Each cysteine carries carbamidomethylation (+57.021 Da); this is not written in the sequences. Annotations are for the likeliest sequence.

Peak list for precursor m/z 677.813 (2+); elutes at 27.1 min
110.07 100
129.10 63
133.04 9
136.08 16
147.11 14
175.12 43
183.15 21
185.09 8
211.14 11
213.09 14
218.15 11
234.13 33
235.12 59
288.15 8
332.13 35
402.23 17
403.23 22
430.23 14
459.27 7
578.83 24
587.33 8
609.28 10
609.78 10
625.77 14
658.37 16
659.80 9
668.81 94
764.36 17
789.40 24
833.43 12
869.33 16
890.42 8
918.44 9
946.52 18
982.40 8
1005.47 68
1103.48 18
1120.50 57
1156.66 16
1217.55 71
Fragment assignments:
imm. H 110.07
y1+ 175.12
internal PD-CO 185.09
internal PD 213.09
b2+ 235.12
b3-H2O+ 332.13
y4+ 459.27
y5+ 587.33
y11++ 609.28
y11++ iso1 609.78
y6+ 658.37
parent-H2O++ 668.81
y7+ 789.40
y8+ 918.44
y9+ 1005.47
y10-NH3+ 1103.48
y10+ 1120.50
y11+ 1217.55
Match: HPDSEMAQNAVR
Confidence: very high, 99%
Not ruled out: nothing close
Formula: C54H87N19O20S
Theoretical neutral mass: 1353.6095 Da
Explained intensity: 63%
Organism: Mytilus edulis
Precursor neutral mass: 1353.611 Da
Order not fixed by the main ion series: N9-V11

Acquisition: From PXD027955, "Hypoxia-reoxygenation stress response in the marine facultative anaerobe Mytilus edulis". Sample organism: Mytilus edulis. The sample: material: digestive gland mitochondria; extract: phosphoprotein enrichment; treatment: hypoxia-reoxygenation (10 min anoxia, 15 min reoxygenation). Enzyme: trypsin. Analysis was carried out on Q Exactive.